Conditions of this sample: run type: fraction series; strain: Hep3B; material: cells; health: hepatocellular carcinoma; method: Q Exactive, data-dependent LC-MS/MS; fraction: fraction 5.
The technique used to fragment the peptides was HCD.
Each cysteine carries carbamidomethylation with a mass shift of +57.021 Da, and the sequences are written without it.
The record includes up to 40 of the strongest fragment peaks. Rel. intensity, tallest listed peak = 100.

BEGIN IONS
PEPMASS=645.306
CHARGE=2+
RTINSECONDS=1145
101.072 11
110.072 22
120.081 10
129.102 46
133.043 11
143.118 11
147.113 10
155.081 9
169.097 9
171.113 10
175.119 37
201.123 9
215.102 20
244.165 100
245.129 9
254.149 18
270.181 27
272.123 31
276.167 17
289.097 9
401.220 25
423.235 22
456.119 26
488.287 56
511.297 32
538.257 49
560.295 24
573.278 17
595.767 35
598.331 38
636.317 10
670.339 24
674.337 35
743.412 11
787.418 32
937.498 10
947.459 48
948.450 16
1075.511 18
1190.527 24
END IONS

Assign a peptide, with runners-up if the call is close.
VDGACLNHFTR, probability 99%

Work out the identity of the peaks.
110.072: Imm-H
120.081: Imm-F
133.043: Imm-C(cam)
175.119: y(1)+
215.102: b(2)+
272.123: b(3)+
276.167: y(2)+
289.097: int(GAC)
423.235: y(3)+
538.257: y(9)++
560.295: y(4)+
595.767: y(10)++
674.337: y(5)+
787.418: y(6)+
947.459: y(7)+
1075.511: y(9)+
1190.527: y(10)+